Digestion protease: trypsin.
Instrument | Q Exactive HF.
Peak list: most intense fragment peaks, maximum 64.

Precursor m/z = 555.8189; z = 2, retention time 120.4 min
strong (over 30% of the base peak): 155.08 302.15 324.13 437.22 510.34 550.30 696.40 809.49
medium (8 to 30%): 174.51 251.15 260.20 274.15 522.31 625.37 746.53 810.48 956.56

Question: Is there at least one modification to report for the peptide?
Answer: No modifications to list.

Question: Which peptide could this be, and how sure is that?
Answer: GPFIADHLLK - 0.99

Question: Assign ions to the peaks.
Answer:
| m/z | ion |
|---|---|
| 155.08 | b(2) |
| 251.15 | internal HL |
| 260.20 | y(2) |
| 274.15 | a(3) |
| 302.15 | b(3) |
| 324.13 | internal ADH |
| 437.22 | internal IADH |
| 510.34 | y(4) |
| 625.37 | y(5) |
| 696.40 | y(6) |
| 809.49 | y(7) |
| 956.56 | y(8) |

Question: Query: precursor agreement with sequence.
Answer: The m/z calculates to 555.8189, so the error is -0.1 ppm.